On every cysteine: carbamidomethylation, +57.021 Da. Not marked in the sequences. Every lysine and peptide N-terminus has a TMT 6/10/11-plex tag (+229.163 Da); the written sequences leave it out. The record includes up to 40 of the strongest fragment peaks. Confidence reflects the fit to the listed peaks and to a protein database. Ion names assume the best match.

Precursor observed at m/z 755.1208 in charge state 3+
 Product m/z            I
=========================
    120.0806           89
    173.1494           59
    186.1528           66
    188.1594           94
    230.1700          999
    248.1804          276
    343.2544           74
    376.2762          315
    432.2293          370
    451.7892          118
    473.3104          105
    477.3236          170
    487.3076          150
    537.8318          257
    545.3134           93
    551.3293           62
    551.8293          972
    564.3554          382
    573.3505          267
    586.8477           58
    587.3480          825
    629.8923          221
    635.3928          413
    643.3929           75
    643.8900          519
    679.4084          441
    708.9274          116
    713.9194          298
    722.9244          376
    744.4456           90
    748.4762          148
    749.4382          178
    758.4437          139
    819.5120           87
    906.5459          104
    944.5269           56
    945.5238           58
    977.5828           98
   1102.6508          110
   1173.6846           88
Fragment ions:
- 230.17: whole tag
- 551.83: b6^2
- 587.35: b7^2
- 643.89: b8^2
- 679.41: b9^2
- 635.39: y4
- 564.36: y3
- 722.92: b10^2
- 432.23: b2
- 376.28: y1
- 713.92: b10-H2O^2
- 749.44: p-NH3^3
- 477.32: y2
- 487.31: b5^2
- 748.48: y5
- 758.44: b11^2
- 451.79: b4^2
- 1102.65: b6
- 906.55: y7
- 977.58: y8
- 545.31: b3
- 1173.68: b7
- 819.51: y6
Peptide call: SDLKAEALASAIASTK (prob. 99%)
PTMs: only the fixed ones | Chemical formula: C91[13C]12H178N21[15N]3O31 | Mass error: +0.1 ppm | Explained intensity: 79% | Source protein: Armadillo repeat-containing protein 1 (Armc1, A0A9K3Y717) | Protein positions: 189-204 | Measured neutral mass: 2262.341 Da

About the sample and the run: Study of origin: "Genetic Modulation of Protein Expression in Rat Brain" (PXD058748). Sampled organism(s): Rattus norvegicus. Sample details: material: whole brain. Cleaved with trypsin. How were the spectra acquired? On Orbitrap Fusion, using HCD.